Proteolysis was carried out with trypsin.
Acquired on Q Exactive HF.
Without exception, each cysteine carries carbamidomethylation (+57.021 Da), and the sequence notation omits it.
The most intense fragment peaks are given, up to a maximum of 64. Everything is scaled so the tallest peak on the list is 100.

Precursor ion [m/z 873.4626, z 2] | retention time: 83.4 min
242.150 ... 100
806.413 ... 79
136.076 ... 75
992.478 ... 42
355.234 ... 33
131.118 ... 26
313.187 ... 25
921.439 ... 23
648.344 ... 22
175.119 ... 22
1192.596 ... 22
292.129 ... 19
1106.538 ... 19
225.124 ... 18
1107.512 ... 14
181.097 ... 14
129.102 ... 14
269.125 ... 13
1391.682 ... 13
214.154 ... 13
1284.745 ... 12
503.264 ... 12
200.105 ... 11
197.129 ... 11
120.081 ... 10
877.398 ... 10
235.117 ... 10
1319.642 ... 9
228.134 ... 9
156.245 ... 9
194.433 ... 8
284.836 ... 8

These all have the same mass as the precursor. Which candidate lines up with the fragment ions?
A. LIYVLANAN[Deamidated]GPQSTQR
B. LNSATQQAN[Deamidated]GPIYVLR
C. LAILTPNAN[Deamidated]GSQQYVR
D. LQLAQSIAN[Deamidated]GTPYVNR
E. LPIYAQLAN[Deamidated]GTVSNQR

Candidate D.

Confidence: almost certain, 99%
Interpreted peaks: immonium Y at 136.08, y1 at 175.12, int AQ at 200.11, a2 at 214.15, b2-NH3 at 225.12, b2 at 242.15, int QLA at 313.19, b3 at 355.23, y5 at 648.34, y7 at 806.41, y8 at 921.44, y9 at 992.48, y11 at 1192.60, y13 at 1391.68